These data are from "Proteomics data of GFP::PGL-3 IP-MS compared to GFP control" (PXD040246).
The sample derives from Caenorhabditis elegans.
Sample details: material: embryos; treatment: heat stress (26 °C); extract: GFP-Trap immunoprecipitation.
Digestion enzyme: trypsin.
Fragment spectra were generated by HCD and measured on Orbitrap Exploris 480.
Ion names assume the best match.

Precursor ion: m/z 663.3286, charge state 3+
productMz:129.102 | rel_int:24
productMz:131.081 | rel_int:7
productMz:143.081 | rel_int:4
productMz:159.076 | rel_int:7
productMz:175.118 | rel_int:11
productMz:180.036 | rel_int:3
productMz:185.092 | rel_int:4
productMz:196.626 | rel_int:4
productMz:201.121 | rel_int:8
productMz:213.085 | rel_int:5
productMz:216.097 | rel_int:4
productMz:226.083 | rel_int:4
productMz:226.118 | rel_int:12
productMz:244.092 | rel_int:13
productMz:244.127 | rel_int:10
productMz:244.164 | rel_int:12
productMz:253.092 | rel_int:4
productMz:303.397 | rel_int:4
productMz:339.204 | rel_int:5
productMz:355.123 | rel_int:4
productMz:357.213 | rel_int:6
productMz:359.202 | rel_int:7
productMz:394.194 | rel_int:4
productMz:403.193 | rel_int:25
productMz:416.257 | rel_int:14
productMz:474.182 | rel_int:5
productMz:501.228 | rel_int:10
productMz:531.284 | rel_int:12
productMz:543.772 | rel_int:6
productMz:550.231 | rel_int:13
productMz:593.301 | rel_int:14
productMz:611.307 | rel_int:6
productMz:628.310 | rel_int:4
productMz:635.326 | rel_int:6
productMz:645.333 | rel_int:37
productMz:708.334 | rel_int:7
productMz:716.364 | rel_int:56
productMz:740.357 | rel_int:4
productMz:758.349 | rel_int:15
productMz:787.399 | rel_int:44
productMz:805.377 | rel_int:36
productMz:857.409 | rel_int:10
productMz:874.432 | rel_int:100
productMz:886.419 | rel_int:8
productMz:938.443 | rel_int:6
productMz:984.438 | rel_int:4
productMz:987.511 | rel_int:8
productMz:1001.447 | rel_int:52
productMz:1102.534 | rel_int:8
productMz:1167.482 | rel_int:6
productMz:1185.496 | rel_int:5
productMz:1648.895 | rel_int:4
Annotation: y1 = 175.118, y3 = 416.257, y4 = 531.284, y5 = 645.333, y6 = 716.364, y7 = 787.399, y8 = 874.432, y9 = 987.511, y10 = 1102.534, b2 = 244.127, b3 = 357.213, b8 = 886.419, b9 = 1001.447, b9²⁺ = 501.228, y8-NH3 = 857.409, b2-H2O = 226.118, b3-H2O = 339.204, b6-H2O = 611.307, b7-H2O = 740.357, internal-SA-CO = 131.081, internal-AA = 143.081, internal-SA = 159.076, internal-IS = 201.121, internal-NT = 216.097, internal-QD = 244.092, internal-TEQD = 474.182
Top hit: DKIGNTEQDISAANDQLR
Assignment confidence: 99%
Modifications: none
Mass error: +1.7 ppm
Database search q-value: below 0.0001
From protein: Structural maintenance of chromosomes protein 3 (smc-3, B2FDA8)
Position in protein: 482-499
Neutral mass: 1986.964 Da